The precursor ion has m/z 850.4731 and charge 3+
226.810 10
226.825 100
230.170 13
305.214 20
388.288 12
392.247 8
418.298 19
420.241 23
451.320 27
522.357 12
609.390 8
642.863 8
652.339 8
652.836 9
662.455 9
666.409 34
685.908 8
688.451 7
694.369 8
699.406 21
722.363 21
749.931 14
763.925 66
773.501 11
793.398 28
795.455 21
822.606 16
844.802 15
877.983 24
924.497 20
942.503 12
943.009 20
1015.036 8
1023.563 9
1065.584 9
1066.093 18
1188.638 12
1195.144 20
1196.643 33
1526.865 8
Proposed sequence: [+304.2071]-DERPVLVGGGLEVEEGSAK[+304.2071]
Probability: 99%
PTMs: a TMTpro tag on the N-terminus and a TMTpro tag on K19
Precursor mass error: -0.7 ppm
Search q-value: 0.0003
Neutral mass: 2548.397 Da
Order taken from the database: E2-G10
Identified fragments:
305.214 intact tag
392.247 a1
420.241 b1
451.320 y1
522.357 y2
609.390 y3
642.863 b10++
666.409 y4
699.406 b11++
763.925 b12++
795.455 y5
844.802 precursor-NH3+++
877.983 b14++
924.497 y6
942.503 b15++
943.009 b15++ iso1
1023.563 y7
1065.584 y18++
1066.093 y18++ iso1
1526.865 b12

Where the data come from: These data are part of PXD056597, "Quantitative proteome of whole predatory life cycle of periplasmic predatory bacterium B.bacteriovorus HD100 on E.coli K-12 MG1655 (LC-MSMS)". Organism: Bdellovibrio bacteriovorus HD100. Sample details: strain: HD100 and K-12 MG1655; material: cell pellet; genotype: wild type; medium: Ca/HEPES buffer. The peptides result from digestion with trypsin. Measured on Orbitrap Fusion Lumos.